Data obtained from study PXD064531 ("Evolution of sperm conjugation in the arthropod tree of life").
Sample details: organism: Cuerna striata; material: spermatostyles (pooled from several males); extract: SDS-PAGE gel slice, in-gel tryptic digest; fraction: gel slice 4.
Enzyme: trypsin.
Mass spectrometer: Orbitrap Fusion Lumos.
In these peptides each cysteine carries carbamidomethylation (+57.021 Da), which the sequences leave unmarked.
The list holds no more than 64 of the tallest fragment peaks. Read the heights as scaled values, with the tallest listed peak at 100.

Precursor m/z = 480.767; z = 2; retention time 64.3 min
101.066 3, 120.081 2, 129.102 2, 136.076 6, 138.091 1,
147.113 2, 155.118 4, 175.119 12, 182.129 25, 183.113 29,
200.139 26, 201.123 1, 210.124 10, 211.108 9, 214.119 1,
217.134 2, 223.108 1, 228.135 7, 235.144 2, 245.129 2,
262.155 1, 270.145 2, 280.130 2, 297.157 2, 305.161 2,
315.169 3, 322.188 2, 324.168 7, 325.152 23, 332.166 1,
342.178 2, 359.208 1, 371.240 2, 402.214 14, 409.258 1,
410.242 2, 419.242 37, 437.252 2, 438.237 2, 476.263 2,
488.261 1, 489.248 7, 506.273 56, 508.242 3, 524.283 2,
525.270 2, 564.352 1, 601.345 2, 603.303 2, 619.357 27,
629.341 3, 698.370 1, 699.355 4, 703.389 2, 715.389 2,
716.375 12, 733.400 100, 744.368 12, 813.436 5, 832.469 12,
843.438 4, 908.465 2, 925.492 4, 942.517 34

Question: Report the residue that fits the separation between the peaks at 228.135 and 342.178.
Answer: Observed 114.043, residue mass 114.043, matched to asparagine (N).

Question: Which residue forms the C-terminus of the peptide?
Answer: R (arginine).

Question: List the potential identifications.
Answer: QVNLSPFR
Assignment confidence: confident, 99%

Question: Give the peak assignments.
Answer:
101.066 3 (unknown), 120.081 2 (imm. F), 129.102 2 (unknown), 136.076 6 (unknown), 138.091 1 (unknown),
147.113 2 (unknown), 155.118 4 (unknown), 175.119 12 (y1), 182.129 25 (unknown), 183.113 29 (internal LS-H2O),
200.139 26 (a2), 201.123 1 (internal LS), 210.124 10 (b2-H2O), 211.108 9 (b2-NH3), 214.119 1 (internal VN),
217.134 2 (unknown), 223.108 1 (unknown), 228.135 7 (b2), 235.144 2 (unknown), 245.129 2 (y4-NH3++),
262.155 1 (unknown), 270.145 2 (unknown), 280.130 2 (unknown), 297.157 2 (internal NLS-H2O), 305.161 2 (y2-NH3),
315.169 3 (internal NLS), 322.188 2 (y2), 324.168 7 (b3-H2O), 325.152 23 (b3-NH3), 332.166 1 (unknown),
342.178 2 (b3), 359.208 1 (unknown), 371.240 2 (unknown), 402.214 14 (y3-NH3), 409.258 1 (unknown),
410.242 2 (unknown), 419.242 37 (y3), 437.252 2 (b4-H2O), 438.237 2 (b4-NH3), 476.263 2 (unknown),
488.261 1 (y4-H2O), 489.248 7 (y4-NH3), 506.273 56 (y4), 508.242 3 (unknown), 524.283 2 (b5-H2O),
525.270 2 (b5-NH3), 564.352 1 (unknown), 601.345 2 (y5-H2O), 603.303 2 (unknown), 619.357 27 (y5),
629.341 3 (unknown), 698.370 1 (unknown), 699.355 4 (unknown), 703.389 2 (unknown), 715.389 2 (y6-H2O),
716.375 12 (y6-NH3), 733.400 100 (y6), 744.368 12 (unknown), 813.436 5 (unknown), 832.469 12 (y7),
843.438 4 (unknown), 908.465 2 (unknown), 925.492 4 (unknown), 942.517 34 (unknown)

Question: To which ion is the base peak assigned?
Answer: m/z: 733.400 | Ion: y6 | Description: the last 6 residues (NLSPFR), charge 1+

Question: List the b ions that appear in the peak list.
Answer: b2 and b3.

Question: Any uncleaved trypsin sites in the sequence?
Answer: The peptide contains none.